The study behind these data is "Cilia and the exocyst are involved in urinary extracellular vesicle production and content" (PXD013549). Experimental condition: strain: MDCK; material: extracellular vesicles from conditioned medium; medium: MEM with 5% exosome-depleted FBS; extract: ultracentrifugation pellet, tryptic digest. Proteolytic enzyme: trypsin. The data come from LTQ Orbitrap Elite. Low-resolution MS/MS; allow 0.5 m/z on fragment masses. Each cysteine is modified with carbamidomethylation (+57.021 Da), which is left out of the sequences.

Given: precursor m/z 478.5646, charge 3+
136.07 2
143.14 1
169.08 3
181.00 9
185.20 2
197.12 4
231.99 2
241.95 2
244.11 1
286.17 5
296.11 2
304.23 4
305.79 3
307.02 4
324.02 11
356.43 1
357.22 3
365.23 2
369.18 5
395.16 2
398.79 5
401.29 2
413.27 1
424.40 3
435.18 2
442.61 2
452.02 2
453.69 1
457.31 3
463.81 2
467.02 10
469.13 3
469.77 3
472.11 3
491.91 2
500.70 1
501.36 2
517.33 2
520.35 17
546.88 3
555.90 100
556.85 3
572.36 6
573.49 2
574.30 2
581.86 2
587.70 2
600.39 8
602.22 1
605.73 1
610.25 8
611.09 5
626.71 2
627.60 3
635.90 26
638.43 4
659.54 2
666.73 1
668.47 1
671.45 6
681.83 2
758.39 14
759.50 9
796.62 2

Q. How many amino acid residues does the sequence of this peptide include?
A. Residue count: 12.

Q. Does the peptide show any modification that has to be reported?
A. No modifications to list.

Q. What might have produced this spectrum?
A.
- YCAGWADKIHGR (0.99)

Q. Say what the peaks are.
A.
- b2, 324.02
- y3, 369.18
- b3, 395.16
- y7++, 398.79
- y9++, 520.35
- y10++, 555.90
- y11++, 635.90